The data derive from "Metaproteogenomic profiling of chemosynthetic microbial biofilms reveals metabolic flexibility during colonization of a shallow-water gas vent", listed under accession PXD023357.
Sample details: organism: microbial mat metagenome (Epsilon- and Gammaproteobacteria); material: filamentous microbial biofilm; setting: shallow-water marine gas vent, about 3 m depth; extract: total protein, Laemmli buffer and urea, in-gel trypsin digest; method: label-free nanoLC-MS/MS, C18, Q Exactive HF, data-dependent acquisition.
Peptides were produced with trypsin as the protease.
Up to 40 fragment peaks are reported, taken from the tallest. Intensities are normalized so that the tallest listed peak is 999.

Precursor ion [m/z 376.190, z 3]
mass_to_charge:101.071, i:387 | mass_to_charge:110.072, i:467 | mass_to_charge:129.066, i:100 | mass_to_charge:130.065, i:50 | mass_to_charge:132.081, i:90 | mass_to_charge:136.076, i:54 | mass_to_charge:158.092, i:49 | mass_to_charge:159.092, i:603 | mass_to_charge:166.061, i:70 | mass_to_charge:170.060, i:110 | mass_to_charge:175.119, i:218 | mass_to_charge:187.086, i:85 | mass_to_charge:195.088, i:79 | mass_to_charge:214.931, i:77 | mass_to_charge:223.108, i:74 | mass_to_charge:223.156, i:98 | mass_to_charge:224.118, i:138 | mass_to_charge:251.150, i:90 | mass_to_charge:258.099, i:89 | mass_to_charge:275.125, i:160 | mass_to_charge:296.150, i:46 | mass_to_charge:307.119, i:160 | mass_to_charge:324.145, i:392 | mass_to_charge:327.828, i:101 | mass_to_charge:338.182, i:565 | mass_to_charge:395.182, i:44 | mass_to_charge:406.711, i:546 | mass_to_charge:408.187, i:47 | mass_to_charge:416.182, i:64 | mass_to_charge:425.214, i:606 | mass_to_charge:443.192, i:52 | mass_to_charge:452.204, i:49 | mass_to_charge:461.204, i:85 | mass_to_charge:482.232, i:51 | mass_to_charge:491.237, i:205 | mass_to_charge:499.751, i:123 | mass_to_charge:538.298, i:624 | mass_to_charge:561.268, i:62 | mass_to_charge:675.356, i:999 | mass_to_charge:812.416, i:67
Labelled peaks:
- a2+, 101.07
- imm. H, 110.07
- b2+, 129.07
- imm. Y, 136.08
- y1-NH3+, 158.09
- imm. W, 159.09
- y1+, 175.12
- internal-HI-CO, 223.16
- internal-HI, 251.15
- internal-HH, 275.13
- internal-WH-CO, 296.15
- internal-WH, 324.15
- y2+, 338.18
- internal-AWH, 395.18
- y6++, 406.71
- y3-NH3+, 408.19
- y3+, 425.21
- b4+, 452.20
- internal-WHH, 461.20
- y7-NH3++, 491.24
- y7++, 499.75
- y4+, 538.30
- y5+, 675.36
- y6+, 812.42
Candidate sequences:
#1 GAWHHISYR: high
Matched intensity: 83%; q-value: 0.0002; Measured neutral mass: 1125.548 Da